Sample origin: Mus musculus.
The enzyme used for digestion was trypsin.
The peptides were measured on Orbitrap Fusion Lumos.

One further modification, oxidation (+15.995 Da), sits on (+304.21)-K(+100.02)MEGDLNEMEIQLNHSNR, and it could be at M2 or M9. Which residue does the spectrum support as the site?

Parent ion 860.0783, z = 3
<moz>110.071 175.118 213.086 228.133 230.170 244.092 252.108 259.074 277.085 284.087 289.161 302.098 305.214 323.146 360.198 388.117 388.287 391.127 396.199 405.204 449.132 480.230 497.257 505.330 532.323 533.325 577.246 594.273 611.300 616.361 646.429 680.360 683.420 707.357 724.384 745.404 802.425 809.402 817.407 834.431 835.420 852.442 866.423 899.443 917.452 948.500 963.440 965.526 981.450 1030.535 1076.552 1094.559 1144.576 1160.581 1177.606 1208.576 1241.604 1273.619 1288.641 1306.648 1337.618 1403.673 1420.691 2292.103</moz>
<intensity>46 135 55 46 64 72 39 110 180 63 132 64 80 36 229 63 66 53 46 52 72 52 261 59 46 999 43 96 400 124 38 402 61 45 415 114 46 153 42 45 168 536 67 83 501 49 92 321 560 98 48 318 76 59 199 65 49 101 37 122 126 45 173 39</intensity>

What is seen for b2 at 680.360, b3 at 809.402 and b5 at 981.450 fits M2 and does not fit M9. The modified residue is M2: (+304.21)-K(+100.02)M(+15.99)EGDLNEMEIQLNHSNR.

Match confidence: 90%
Peaks accounted for: 110.071: immonium H, 175.118: y1, 284.087: internal EGD-H2O, 289.161: y2, 302.098: internal EGD, 305.214: intact tag, 396.199: b3-H2O^2, 405.204: b3^2, 449.132: internal M(+15.99)EGD, 505.330: a1, 533.325: b1, 616.361: b2-CH4SO, 680.360: b2, 745.404: b3-CH4SO, 802.425: b4-CH4SO, 809.402: b3, 866.423: b4, 917.452: b5-CH4SO, 963.440: b5-H2O, 981.450: b5, 1030.535: b6-CH4SO, 1144.576: b7-CH4SO, 1208.576: b7, 1241.604: y10, 1273.619: b8-CH4SO, 1337.618: b8